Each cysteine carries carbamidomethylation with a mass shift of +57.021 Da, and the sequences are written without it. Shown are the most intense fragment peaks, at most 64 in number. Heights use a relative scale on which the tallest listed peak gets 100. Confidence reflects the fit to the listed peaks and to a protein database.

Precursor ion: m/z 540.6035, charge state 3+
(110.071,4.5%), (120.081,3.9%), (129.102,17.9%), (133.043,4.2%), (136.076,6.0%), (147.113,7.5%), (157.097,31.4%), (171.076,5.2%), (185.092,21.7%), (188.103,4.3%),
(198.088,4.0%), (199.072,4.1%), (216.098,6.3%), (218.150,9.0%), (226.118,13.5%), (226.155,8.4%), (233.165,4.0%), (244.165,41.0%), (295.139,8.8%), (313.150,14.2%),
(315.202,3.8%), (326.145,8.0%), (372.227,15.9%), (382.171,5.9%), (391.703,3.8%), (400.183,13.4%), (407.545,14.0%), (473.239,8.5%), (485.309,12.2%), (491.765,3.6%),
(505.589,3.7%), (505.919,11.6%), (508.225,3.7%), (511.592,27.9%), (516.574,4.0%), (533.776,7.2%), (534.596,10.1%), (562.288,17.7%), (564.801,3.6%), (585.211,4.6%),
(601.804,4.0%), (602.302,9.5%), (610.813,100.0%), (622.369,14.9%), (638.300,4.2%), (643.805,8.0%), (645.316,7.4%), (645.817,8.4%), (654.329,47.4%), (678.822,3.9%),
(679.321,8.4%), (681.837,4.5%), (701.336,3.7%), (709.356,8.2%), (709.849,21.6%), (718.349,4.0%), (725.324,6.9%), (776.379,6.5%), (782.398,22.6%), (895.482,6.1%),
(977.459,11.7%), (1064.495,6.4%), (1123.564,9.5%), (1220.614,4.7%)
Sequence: SPQSPGGNICHLGAPK 0.99
Cleavages seen: 14 of 15 | Stretches of unproven order: G7-N8
Interpreted peaks: 110.07 = immonium H | 129.10 = y1-H2O | 133.04 = immonium C(cam) | 147.11 = y1 | 157.10 = a2 | 185.09 = b2 | 188.10 = int(QS-CO) | 198.09 = int(QS-H2O) | 216.10 = int(QS) | 226.12 = int(PQ) | 226.16 = y2-H2O | 244.17 = y2 | 295.14 = b3-H2O | 313.15 = b3 | 315.20 = y3 | 326.15 = int(PGGN) | 372.23 = y4 | 382.17 = b4-H2O | 391.70 = y7²⁺ | 400.18 = b4 | 485.31 = y5 | 511.59 = y15³⁺ | 533.78 = y10²⁺ | 534.60 = prec-H2O³⁺ | 562.29 = y11²⁺ | 602.30 = y12-NH3²⁺ | 610.81 = y12²⁺ | 622.37 = y6 | 645.82 = y13-NH3²⁺ | 654.33 = y13²⁺ | 709.36 = y14-H2O²⁺ | 709.85 = y14-NH3²⁺ | 725.32 = b8 | 782.40 = y7 | 895.48 = y8 | 1123.56 = y11 | 1220.61 = y12

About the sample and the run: Experimental condition: run type: standard. The spectra were recorded with HCD fragmentation. Source: synthetic peptides.